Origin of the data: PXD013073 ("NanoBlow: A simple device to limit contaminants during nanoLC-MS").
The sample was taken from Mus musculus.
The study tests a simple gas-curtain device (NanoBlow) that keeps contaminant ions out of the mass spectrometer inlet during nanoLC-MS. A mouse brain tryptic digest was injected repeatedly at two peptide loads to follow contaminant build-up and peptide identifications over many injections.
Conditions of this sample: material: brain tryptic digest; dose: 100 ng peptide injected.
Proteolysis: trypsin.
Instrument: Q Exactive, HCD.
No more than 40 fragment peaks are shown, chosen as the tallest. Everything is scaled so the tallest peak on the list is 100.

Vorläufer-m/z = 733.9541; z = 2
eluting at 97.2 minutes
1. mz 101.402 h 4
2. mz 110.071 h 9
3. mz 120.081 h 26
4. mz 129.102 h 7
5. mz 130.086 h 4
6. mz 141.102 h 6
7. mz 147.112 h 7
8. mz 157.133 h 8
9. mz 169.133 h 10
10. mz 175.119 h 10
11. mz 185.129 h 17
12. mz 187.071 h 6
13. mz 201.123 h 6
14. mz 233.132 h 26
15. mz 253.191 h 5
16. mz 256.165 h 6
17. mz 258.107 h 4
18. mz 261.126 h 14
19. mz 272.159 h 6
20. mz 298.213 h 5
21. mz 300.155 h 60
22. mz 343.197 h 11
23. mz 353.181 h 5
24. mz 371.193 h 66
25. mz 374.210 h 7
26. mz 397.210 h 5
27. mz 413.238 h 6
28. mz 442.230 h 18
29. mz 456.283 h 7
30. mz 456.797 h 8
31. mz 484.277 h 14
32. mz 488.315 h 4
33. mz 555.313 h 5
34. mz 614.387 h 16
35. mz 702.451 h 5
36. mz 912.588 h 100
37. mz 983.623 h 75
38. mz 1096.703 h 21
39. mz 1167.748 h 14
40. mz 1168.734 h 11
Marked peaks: y8 (912.59) | y9 (983.62) | b4 (371.19) | b3 (300.16) | y10 (1096.70) | internal IA (185.13) | b5 (484.28) | y11 (1167.75) | a4 (343.20) | y1 (175.12) | y8²⁺ (456.80) | internal IA-CO (157.13) | a5 (456.28) | internal DIAI (413.24) | b2 (187.07) | a3 (272.16) | internal AIA (256.17) | b4-H2O (353.18) | internal IAI (298.21) | b6 (555.31) | y6 (702.45) | y4 (488.32)
Match: ADIAIAPLTITLVR
Confidence: 99%
Not ruled out: -
Mods: none
Calculated mass: 1465.8868 Da
Intensity explained: 71%
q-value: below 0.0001
Species: Mus musculus
Precursor neutral mass: 1465.894 Da
Residues whose order the peaks leave open: A1-D2, P7-L8, T9-I10, T11-V13